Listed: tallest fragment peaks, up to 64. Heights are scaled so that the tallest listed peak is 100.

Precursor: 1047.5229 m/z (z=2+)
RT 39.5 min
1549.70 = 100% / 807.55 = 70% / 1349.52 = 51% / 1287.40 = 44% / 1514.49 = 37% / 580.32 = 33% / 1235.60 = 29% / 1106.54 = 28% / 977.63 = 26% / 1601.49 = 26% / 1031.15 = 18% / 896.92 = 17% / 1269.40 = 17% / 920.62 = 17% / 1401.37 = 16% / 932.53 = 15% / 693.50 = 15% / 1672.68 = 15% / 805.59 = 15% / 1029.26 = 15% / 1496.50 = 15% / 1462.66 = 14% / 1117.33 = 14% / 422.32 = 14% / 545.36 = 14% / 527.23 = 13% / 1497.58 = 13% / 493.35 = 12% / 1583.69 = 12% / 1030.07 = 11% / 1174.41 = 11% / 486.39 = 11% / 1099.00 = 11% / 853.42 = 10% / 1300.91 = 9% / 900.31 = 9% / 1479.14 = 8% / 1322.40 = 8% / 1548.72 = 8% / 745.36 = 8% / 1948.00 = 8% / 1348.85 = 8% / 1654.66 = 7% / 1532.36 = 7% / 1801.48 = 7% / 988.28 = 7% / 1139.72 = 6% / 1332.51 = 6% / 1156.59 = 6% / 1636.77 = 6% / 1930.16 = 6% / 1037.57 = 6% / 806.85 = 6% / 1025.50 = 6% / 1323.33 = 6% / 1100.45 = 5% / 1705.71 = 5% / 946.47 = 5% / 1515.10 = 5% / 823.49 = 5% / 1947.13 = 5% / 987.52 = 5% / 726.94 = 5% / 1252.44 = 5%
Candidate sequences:
- DSVSGVSLNEEGINLSAFQK - 99%
Elemental formula: C89H144N24O34 | Precursor mass error: +1.7 ppm | Backbone bonds with an ion: 16 of 19 | Protein: Flagellar hook-associated protein 1 (flgK, A0A5D0WP00) | Residues the ladder does not order: D1-S2, G5-V6, F18-Q19
Annotated peaks: 422.32 = y3 +FQK | 493.35 = y4 +A | 580.32 = y5 +S | 693.50 = y6 +L | 807.55 = y7 +N | 920.62 = y8 +I | 977.63 = y9 +G | 1106.54 = y10 +E | 1235.60 = y11 +E | 1349.52 = y12 +N | 1462.66 = y13 +L | 1549.70 = y14 +S | 1705.71 = y16 +GV | 853.42 = y16^2 | 896.92 = y17^2 +S | 946.47 = y18^2 +V | 545.36 = b6 | 745.36 = b8 +SL | 988.28 = b10 +NE | 1117.33 = b11 +E | 1174.41 = b12 +G | 1287.40 = b13 +I | 1401.37 = b14 +N | 1514.49 = b15 +L | 1601.49 = b16 +S | 1672.68 = b17 +A | 1948.00 = b19 +FQ | 1332.51 = y12-17 | 527.23 = b6-18 | 1100.45 = b11-17 | 1156.59 = b12-18 | 1269.40 = b13-18 | 1496.50 = b15-18 | 1583.69 = b16-18 | 1654.66 = b17-18 | 1497.58 = b15-18 13C

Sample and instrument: Species in the dataset: Acetobacterium wieringae and Anaerotignum neopropionicum DSM 3847. Peptides were generated by digestion with trypsin. Instrument = LTQ Orbitrap; fragmentation = CID. Fragment tolerance: 0.5 m/z.